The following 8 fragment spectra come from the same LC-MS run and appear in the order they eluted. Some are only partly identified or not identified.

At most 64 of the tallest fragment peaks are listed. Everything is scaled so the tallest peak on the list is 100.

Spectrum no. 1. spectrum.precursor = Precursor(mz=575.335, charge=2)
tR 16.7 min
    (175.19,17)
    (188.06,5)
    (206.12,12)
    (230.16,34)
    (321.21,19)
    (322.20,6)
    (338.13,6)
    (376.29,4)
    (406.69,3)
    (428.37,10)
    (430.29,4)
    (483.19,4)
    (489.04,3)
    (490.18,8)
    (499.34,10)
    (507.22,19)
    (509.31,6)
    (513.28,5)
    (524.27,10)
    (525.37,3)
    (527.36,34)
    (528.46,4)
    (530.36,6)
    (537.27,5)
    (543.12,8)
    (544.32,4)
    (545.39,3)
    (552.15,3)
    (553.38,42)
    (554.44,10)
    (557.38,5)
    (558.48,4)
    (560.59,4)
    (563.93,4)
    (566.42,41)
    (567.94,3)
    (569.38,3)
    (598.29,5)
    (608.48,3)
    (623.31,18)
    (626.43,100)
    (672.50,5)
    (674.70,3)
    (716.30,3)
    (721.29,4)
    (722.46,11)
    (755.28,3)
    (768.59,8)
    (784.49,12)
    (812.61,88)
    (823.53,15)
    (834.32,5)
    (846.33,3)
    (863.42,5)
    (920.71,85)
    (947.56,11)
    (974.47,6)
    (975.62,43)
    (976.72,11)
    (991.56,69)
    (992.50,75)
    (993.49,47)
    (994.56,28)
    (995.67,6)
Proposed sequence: [+229.1629]-PTVVWYR (very strong, 99%)
Elemental formula: C53[13C]4H85N12[15N]O12; Order taken from the database: none
Explained peaks:
175.19	y1
321.21	y2-NH3
338.13	y2
428.37	b2
499.34	a3
507.22	y3-NH3
509.31	b3-H2O
524.27	y3
525.37	y3 iso1
527.36	b3
528.46	b3 iso1
566.42	parent-H2O++
608.48	b4-H2O
623.31	y4
626.43	b4
722.46	y5
812.61	b5
823.53	y6
975.62	b6
976.72	b6 iso1

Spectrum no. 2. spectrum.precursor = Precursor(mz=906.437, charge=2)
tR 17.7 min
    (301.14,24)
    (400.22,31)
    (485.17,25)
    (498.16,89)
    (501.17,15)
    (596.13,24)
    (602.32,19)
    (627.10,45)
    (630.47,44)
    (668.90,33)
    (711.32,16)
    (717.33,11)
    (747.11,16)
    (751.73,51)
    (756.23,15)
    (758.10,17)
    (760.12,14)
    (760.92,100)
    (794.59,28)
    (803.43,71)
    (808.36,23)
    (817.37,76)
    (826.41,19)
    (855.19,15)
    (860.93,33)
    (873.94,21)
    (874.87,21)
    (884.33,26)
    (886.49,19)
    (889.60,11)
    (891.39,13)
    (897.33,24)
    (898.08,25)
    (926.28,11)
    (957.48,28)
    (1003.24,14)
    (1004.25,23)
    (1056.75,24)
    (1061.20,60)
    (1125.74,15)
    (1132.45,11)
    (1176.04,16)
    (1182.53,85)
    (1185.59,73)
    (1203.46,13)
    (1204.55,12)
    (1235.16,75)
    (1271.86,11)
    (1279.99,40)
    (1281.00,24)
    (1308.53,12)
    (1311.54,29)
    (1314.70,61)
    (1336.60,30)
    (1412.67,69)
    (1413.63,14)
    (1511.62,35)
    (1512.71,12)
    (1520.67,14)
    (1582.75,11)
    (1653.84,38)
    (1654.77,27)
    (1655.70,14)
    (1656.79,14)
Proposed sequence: [+229.1629]-AVTEGAQAVEEPSIC[+57.0215] plus a sodium ion in place of a proton (+21.982 Da), site not determined (strong, 90%)
Explained peaks:
301.14	b1
400.22	b2
501.17	b3
602.32	a4
627.10	y5
630.47	b4
756.23	y6
855.19	y7
886.49	b7
897.33	parent-H2O++
926.28	y8
957.48	b8
1182.53	y11
1185.59	b10
1311.54	y12
1336.60	b11
1412.67	y13
1413.63	y13 iso1
1511.62	y14
1512.71	y14 iso1
1520.67	b13

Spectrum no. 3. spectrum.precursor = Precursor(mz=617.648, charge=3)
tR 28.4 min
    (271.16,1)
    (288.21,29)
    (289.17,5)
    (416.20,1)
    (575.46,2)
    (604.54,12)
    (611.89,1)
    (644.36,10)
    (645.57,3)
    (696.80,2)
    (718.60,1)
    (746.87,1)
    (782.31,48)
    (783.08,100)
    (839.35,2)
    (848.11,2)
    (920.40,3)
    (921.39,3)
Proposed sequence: unidentified

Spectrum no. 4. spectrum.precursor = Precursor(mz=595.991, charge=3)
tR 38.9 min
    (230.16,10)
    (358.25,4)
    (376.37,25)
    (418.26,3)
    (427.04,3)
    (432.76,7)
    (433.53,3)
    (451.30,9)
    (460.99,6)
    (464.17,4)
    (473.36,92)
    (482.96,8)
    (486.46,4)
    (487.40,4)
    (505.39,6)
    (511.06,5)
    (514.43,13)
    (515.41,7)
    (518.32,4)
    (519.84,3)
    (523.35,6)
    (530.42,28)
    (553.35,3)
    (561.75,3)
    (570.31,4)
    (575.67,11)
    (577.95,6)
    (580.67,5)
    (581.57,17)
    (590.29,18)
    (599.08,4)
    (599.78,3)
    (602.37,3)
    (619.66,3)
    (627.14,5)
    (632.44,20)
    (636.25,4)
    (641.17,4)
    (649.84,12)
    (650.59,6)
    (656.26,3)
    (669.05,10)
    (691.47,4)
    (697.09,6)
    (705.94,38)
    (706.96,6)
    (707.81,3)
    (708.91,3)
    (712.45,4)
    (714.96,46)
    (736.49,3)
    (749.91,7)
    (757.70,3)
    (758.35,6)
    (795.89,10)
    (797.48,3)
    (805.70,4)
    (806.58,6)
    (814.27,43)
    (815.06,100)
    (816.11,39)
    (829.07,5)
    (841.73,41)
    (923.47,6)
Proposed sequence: [+229.1629]-QQLLETWMEK[+229.1629] with a sodium ion in place of a proton (+21.982 Da); the site is not settled (strong, 90%)
Explained peaks:
376.37	y1
482.96	b6++
505.39	y2
575.67	b7++
590.29	parent-H2O+++
632.44	b8-H2O++
636.25	y3
705.94	b9++
712.45	b4
714.96	y9++
923.47	y5

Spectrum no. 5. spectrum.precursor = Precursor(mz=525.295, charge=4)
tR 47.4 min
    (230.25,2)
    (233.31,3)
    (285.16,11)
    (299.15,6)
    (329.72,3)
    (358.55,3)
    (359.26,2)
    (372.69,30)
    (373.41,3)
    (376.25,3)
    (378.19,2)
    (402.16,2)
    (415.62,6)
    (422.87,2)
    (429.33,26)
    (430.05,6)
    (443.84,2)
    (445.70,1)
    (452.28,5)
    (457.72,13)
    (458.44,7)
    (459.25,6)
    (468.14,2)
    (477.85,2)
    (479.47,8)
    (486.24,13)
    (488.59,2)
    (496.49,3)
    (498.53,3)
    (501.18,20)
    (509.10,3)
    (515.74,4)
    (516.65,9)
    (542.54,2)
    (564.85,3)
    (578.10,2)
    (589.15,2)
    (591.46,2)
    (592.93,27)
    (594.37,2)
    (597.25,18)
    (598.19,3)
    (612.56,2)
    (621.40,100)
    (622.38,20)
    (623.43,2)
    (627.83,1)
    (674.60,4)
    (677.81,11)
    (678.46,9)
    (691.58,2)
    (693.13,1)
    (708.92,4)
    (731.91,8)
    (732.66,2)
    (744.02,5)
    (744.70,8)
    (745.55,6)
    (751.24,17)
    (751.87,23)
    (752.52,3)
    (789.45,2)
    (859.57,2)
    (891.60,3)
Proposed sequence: no reliable match

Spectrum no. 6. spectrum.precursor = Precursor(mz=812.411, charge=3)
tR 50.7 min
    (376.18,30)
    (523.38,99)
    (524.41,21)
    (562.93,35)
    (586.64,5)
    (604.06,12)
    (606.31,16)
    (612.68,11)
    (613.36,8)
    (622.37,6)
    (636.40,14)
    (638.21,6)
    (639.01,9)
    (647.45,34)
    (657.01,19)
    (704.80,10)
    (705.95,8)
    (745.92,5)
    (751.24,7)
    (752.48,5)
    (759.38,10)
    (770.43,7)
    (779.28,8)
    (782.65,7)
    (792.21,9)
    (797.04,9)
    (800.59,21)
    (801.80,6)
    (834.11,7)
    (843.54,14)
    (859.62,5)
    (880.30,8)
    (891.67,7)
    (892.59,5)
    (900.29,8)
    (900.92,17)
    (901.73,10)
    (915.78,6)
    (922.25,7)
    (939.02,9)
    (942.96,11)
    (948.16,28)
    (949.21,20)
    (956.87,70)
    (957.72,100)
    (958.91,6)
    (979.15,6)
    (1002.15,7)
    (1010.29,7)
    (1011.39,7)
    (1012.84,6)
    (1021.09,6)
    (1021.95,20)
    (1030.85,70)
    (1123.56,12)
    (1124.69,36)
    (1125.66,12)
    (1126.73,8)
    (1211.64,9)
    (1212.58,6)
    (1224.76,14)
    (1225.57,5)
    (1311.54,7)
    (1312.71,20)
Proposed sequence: HEQVENC[+57.0215]LLTSPFEDIFK[+229.1629] (very strong, 99%)
Elemental formula: C106[13C]4H168N25[15N]O34S; Order taken from the database: H1-Q3, V4-L9, P12-D15
Explained peaks:
376.18	y1 or y4++
523.38	y2
524.41	y2 iso1
604.06	b10-H2O++
606.31	b5-NH3 or y8++
612.68	b10++
636.40	y3
647.45	b11-H2O++
657.01	y9++
880.30	b7-NH3
900.29	b15++
948.16	b16-H2O++
956.87	b16++
1021.09	y15++
1021.95	b17-NH3++ or b17-H2O++
1030.85	b17++
1123.56	b9
1124.69	y7
1125.66	y7 iso1
1211.64	y8
1212.58	y8 iso1
1311.54	b11
1312.71	y9

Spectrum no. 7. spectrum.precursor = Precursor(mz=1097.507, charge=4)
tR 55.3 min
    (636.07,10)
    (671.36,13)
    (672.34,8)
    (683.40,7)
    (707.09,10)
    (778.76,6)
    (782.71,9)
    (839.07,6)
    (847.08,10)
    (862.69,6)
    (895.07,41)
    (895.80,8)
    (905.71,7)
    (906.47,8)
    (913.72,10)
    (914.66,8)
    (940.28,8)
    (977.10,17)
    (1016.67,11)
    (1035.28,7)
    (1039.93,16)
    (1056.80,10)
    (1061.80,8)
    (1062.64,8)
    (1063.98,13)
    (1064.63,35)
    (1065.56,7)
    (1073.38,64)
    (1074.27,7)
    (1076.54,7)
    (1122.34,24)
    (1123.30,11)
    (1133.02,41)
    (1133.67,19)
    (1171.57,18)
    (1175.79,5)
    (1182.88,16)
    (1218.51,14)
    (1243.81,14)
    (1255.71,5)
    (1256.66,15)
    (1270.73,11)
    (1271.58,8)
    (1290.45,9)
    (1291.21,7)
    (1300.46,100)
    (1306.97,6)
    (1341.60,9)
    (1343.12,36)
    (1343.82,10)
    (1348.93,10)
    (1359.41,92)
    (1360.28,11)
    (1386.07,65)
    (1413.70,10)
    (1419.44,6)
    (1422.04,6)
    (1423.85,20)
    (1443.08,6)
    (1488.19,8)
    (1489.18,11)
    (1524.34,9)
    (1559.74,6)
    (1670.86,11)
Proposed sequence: no reliable match

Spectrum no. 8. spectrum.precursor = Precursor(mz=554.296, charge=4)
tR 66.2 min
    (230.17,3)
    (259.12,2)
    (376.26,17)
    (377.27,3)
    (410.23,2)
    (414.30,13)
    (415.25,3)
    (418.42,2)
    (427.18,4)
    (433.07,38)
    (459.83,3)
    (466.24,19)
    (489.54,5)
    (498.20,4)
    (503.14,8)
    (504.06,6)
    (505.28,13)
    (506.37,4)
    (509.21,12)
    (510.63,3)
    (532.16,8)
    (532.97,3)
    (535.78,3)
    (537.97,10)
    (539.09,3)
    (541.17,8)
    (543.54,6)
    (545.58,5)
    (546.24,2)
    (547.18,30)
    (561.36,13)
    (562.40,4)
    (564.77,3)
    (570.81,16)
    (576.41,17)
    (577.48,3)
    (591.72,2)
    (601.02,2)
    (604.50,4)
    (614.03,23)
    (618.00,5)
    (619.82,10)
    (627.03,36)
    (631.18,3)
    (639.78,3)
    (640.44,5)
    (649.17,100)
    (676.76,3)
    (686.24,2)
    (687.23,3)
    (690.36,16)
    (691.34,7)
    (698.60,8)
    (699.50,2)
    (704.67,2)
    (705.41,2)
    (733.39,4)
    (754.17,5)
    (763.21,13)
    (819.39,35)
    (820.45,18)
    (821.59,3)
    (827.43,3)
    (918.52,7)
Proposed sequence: [+229.1629]-ALFEEVPELLTEAEK[+229.1629] plus a calcium ion in place of two protons (+37.947 Da), site not determined (strong, 90%)
Explained peaks:
376.26	y1
377.27	y1 iso1
414.30	b2
415.25	b2 iso1
505.28	y2
506.37	y2 iso1
561.36	b3
562.40	b3 iso1
576.41	y3
577.48	y3 iso1
649.17	y9++
690.36	b4
691.34	b4 iso1
698.60	y10++
705.41	y4
763.21	y11++
819.39	b5
820.45	b5 iso1
827.43	y12++
918.52	b6

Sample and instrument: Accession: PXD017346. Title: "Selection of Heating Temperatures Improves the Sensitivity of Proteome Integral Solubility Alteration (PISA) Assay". The sample is from Homo sapiens. The sample: material: cell line lysate. Peptides were produced with trypsin as the protease. Measured on Orbitrap Fusion (CID). Fragment m/z values are accurate only to about 0.5.